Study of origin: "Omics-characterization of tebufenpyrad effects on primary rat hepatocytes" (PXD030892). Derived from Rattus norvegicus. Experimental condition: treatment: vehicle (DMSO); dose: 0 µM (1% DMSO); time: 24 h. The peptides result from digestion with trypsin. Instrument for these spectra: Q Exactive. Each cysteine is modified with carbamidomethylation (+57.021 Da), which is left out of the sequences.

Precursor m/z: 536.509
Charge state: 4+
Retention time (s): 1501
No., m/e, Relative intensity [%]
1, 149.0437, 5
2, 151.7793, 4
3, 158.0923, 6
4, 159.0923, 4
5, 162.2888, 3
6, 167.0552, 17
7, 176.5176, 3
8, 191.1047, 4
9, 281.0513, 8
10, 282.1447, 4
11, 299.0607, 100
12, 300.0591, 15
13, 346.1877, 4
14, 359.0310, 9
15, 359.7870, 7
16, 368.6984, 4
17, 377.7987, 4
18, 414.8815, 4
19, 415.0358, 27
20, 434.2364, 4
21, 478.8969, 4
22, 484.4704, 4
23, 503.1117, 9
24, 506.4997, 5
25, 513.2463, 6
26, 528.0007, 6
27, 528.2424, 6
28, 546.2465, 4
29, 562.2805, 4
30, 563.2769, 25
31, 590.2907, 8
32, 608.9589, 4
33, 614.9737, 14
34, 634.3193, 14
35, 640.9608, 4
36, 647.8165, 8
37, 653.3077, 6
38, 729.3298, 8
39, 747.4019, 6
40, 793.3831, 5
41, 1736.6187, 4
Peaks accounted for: 563.28 -> y4, 614.97 -> y15^3, 590.29 -> y9^2, 729.33 -> y11^2, 647.82 -> y10^2, 653.31 -> y16^3, 158.09 -> a2, 793.38 -> y12^2, 282.14 -> y4^2, 546.25 -> y4-NH3, 434.24 -> y3, 562.28 -> y13^3, 346.19 -> y5^2, 159.09 -> imm. W
Shortlist:
1. NADGTVKYDSTHYKETWK (confident)
Explained intensity: 27%
Bonds covered: 10 of 17
Protein match: Aldo-keto reductase family 1 member A1 (Akr1a1, P51635)
Location: 128-145
Protein's organism: Rattus norvegicus
Residues whose order the peaks leave open: N1-A2, G4-T5, S10-Y13, T16-K18